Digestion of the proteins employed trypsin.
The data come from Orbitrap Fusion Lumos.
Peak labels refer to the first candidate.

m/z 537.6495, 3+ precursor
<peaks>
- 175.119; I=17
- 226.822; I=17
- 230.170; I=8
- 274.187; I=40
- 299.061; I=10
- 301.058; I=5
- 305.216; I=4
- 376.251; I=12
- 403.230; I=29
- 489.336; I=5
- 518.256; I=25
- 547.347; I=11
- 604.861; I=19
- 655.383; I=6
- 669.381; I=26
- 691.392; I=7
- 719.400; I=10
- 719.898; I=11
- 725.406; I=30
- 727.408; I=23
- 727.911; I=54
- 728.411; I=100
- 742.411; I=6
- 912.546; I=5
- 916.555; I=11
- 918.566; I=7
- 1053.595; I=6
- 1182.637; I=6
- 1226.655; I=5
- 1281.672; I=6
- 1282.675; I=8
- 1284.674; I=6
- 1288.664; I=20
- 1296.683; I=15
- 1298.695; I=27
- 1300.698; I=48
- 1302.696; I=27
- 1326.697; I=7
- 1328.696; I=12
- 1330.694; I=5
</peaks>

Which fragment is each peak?
175.119 (y1), 274.187 (y2), 305.216 (cleaved tag), 376.251 (b1), 403.230 (y3), 489.336 (b2), 518.256 (y4), 547.347 (b5 2+), 604.861 (b6 2+), 669.381 (b7 2+)

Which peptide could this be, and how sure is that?
- [TMTpro]-ALGK[TMTpro]DDEVR (0.99)